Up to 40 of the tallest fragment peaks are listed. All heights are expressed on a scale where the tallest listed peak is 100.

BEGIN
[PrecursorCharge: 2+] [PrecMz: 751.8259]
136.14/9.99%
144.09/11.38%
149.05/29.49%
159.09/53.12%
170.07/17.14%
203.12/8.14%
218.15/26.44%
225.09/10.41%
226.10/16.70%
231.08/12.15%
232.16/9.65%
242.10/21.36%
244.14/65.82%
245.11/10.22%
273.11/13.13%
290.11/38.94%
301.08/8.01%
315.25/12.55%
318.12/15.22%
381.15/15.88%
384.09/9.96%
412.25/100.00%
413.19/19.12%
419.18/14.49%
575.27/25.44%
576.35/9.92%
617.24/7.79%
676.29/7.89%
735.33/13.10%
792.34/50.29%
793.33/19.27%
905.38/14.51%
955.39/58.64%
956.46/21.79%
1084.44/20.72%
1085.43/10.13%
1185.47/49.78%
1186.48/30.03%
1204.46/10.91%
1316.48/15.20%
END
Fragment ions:
136.14  imm(Y)
226.10  y2-18
244.14  y2
290.11  a2
301.08  b2-17
315.25  y3
318.12  b2
412.25  y4
413.19  y4+i
419.18  b3
575.27  y5
576.35  y5+i
735.33  y6
792.34  y7
793.33  y7+i
955.39  y8
956.46  y8+i
1084.44  y9
1085.43  y9+i
1185.47  y10
1186.48  y10+i
1316.48  y11
Call: WMTEYGC[Carbamidomethyl]YPAPK (near certain)
Mods: carbamidomethylation on C7
Elemental formula: C69H95N15O19S2
Bond coverage: 10 of 11
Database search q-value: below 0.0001
Protein's organism: Trichodesmium erythraeum
Precursor neutral mass: 1501.637 Da
Stretches of unproven order: P11-K12

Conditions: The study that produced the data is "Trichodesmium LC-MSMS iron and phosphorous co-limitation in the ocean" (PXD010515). The sample material stems from Trichodesmium erythraeum IMS101. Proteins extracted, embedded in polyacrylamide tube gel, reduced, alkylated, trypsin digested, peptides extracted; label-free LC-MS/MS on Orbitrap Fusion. enzyme=trypsin. The data come from Orbitrap Fusion. The fragment scans are low resolution (about ±0.5 m/z).